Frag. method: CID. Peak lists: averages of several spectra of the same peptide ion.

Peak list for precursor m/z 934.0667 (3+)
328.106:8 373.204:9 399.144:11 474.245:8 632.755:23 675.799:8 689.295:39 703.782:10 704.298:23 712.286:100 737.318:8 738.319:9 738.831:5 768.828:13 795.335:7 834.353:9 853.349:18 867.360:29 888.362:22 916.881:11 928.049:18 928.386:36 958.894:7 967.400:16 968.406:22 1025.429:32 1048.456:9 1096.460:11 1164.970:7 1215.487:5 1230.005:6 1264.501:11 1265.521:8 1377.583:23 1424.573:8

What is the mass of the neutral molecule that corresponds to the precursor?
That works out to 2799.178 Da: (m/z − 1.00728) × 3.

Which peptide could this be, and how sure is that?
AAAEEAGHPEWDLPDDAGTYN[+0.9840]DTPEK
Probability correct: 99%

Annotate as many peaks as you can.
{"y13++": 712.286, "b13++": 689.295, "precursor-NH3+++": 928.386, "y9+": 1025.429, "y7+": 867.360, "y6+": 704.298, "b12++": 632.755, "b13+": 1377.583, "b17++": 888.362, "y8+": 968.406, "precursor-H2O+++": 928.049, "b19++": 967.400, "y14++": 768.828, "b12+": 1264.501, "b18++": 916.881, "internal PDDA": 399.144, "y10+": 1096.460, "y13-NH3++": 703.782, "b9+": 834.353, "y3+": 373.204, "b12+ isotope": 1265.521, "y4+": 474.245, "internal PDD": 328.106, "b8+": 737.318, "b15++": 795.335, "y21++": 1164.970}

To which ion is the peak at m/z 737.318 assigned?
m/z 737.318 represents b8+, namely the first 8 residues (AAAEEAGH), charge 1+.